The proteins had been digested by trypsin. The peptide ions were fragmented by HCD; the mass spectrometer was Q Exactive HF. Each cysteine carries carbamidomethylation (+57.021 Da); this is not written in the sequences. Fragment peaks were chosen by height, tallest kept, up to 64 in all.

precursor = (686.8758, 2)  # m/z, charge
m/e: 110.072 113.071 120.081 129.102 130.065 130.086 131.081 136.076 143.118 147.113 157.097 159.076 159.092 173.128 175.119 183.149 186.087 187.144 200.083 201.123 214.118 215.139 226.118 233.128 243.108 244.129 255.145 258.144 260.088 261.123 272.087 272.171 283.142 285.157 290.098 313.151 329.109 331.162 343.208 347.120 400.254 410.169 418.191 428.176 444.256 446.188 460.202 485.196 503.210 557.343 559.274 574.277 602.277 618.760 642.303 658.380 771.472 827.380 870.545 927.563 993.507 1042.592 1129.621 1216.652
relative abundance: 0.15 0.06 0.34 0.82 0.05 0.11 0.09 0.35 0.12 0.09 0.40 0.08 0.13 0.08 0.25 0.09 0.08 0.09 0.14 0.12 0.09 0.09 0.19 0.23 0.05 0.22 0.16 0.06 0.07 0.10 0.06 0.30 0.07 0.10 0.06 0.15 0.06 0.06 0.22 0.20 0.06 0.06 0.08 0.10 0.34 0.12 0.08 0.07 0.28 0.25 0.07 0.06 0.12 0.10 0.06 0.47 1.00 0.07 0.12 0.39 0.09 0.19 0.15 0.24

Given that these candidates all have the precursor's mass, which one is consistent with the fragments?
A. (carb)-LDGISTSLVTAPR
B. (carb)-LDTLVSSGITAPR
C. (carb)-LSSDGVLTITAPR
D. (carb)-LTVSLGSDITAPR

C ((carb)-LSSDGVLTITAPR). b and y ions matched to peaks: 6 for A, 7 for B, 17 for C and 8 for D.

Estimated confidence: good
Fragment assignments: 129.102 -> a1, 157.097 -> b1, 175.119 -> y1, 187.144 -> internal LT-CO, 215.139 -> internal LT, 226.118 -> b2-H2O, 244.129 -> b2, 255.145 -> y2-NH3, 260.088 -> internal SDG, 272.087 -> internal SSD-H2O, 272.171 -> y2, 290.098 -> internal SSD, 313.151 -> b3-H2O, 331.162 -> b3, 343.208 -> y3, 347.120 -> internal SSDG, 418.191 -> a4, 428.176 -> b4-H2O, 444.256 -> y4, 446.188 -> b4, 485.196 -> b5-H2O, 503.210 -> b5, 557.343 -> y5, 602.277 -> b6, 771.472 -> y7, 870.545 -> y8, 927.563 -> y9, 1042.592 -> y10, 1129.621 -> y11, 1216.652 -> y12